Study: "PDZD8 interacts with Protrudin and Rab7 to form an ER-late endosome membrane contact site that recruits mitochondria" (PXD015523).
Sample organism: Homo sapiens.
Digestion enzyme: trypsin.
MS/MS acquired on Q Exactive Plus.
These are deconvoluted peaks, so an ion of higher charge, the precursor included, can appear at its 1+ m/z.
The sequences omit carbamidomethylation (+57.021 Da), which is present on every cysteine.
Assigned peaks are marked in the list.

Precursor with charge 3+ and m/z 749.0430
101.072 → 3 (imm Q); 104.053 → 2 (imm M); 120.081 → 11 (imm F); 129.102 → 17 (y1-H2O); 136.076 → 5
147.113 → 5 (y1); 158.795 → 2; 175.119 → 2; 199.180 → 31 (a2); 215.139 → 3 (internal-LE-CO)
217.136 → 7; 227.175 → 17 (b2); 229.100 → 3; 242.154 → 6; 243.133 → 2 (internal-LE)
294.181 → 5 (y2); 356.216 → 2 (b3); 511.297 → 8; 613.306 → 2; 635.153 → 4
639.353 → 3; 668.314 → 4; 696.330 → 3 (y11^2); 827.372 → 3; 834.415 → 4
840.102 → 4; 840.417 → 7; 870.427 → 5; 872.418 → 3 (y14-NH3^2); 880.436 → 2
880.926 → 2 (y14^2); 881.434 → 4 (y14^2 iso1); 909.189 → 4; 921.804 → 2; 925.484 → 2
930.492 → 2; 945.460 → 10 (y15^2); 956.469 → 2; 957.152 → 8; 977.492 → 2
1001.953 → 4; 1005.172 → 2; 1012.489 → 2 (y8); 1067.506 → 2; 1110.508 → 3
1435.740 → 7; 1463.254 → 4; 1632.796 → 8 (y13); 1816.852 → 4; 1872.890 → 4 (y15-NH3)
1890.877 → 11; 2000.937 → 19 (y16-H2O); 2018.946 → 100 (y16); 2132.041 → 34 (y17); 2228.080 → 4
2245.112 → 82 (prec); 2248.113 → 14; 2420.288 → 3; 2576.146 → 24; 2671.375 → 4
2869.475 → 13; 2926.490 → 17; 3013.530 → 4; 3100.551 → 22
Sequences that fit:
1. LLEEQLQHEISNKMEEFK (confidence 99%)
Mods: none
Explained intensity: 61%
Protein match: Kinectin (KTN1, Q86UP2)
Residues: 684-701
Species: Homo sapiens